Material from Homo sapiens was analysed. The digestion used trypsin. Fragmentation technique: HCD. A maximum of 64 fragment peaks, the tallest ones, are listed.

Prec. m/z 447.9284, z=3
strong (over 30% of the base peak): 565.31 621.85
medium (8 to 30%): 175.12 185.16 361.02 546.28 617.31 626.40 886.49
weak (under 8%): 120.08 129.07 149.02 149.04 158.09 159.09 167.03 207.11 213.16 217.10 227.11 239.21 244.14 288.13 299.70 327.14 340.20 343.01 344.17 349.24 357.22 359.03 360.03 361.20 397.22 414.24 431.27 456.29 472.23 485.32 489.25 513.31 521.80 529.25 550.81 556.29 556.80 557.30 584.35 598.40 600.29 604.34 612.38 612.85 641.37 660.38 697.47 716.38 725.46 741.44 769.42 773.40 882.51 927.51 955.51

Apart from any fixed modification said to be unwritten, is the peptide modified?
No modifications to list.

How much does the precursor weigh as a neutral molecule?
Using (m/z − 1.00728) × 3, the mass is 1340.763 Da.

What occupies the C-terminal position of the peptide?
R, that is, arginine.

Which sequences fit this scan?
  VLSRLGVAGQWR 99%

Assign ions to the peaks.
y1 at 175.12, y2 at 361.20, y3 at 489.25, y4 at 546.28, y5 at 617.31, y6 at 716.38, y7 at 773.40, y8 at 886.49, y9^2 at 521.80, y10^2 at 565.31, y11^2 at 621.85, b2 at 213.16, b4 at 456.29, b6 at 626.40, b7 at 725.46, y1-17 at 158.09, y2-17 at 344.17, y3-17 at 472.23, y4-17 at 529.25, y5-17 at 600.29, y10-17^2 at 556.80, y11-18^2 at 612.85, a2 at 185.16, a6 at 598.40, a7 at 697.47, internal AG at 129.07, internal SR at 244.14, internal LSR at 357.22, internal SRLG at 414.24, imm. W at 159.09

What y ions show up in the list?
y1, y2, y3, y4, y5, y6, y7, y8, y9, y10 and y11.